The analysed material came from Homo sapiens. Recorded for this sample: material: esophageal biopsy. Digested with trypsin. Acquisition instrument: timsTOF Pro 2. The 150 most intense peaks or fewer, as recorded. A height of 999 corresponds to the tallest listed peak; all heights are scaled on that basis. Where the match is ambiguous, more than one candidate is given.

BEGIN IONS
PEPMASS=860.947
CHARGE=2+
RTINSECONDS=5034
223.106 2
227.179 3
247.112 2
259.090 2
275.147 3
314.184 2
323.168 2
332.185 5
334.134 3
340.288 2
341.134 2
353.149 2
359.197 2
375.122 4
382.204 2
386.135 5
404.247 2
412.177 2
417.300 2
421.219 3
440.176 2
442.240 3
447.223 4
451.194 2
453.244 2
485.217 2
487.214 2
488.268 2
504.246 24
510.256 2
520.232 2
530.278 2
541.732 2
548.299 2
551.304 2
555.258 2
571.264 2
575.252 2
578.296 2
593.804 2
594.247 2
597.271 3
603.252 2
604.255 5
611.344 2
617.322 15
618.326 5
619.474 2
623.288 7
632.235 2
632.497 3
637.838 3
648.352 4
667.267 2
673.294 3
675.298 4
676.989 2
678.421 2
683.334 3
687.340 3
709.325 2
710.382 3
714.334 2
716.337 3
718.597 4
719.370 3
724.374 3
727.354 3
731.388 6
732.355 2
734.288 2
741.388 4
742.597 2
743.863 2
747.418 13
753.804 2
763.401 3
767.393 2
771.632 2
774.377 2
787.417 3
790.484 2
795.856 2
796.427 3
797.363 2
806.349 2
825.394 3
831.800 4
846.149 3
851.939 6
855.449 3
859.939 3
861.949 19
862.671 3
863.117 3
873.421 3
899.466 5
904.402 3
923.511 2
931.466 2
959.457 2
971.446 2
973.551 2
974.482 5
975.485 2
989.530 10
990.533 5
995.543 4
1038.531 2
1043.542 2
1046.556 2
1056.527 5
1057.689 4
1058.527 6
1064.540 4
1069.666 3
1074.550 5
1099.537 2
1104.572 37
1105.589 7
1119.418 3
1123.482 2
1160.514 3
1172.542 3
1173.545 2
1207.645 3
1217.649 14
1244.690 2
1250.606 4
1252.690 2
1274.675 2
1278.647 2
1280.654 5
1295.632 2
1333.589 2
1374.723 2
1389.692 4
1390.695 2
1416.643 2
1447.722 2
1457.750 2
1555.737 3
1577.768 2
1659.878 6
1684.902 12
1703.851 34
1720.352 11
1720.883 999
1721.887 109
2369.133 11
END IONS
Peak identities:
447.223	y4
504.246	y5 +G
617.322	y6 +L
732.355	y7 +D
974.482	y9 +LE
421.219	b3 +RYT
648.352	b5 +LN
747.418	b6 +V
989.530	b8 +LE
1104.572	b9 +D
1217.649	b10 +L
1274.675	b11 +G
637.838	b11++
1389.692	b12 +D
314.184	y3-H2O
487.214	y5-NH3
714.334	y7-H2O
1056.527	y10-NH3
774.377	y14-NH3++
851.939	prec-H2O++
1720.883	prec
618.326	y6 13C
975.485	y9 13C
990.533	b8 13C
1390.695	b12 13C
1721.887	prec 13C
Peptide matches:
1. RYTLNVLEDLGDGQK - fairly high
Mods: none
Chemical formula: C74H121N21O26
Intensity explained: 76%
Cleavages seen: 8 of 14
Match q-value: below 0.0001
Species: Homo sapiens
Order not shown by the fragments: R1-T3, L4-N5, L7-E8, G13-K15